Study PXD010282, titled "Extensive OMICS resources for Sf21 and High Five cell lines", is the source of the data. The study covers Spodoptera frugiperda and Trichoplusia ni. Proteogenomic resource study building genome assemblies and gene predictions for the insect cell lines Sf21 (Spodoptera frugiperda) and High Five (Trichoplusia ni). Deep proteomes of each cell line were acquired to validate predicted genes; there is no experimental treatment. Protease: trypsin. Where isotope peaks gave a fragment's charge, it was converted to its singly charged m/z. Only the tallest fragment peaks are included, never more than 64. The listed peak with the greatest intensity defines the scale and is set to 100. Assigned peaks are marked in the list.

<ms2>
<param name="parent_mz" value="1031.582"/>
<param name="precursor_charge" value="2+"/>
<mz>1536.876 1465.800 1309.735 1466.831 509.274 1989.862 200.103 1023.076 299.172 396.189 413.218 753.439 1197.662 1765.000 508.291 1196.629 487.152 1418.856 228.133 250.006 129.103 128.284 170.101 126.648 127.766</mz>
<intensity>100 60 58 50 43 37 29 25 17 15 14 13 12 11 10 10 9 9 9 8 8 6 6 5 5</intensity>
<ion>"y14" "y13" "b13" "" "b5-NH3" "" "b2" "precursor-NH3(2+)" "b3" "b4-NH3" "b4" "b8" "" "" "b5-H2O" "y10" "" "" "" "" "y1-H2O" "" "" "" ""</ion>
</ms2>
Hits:
  QAVNLAGVLENVTLTTYKK [0.90]
Modified residues: none
Chemical formula: C92H156N24O29
Calculated mass: 2061.1470 Da
Intensity explained: 71%
From protein: Guanine nucleotide-binding protein-like 3 homolog (LOC113502427, A0A7E5WGH2)
Position in protein: 548-566
Species: Trichoplusia ni
Observed mass: 2061.149 Da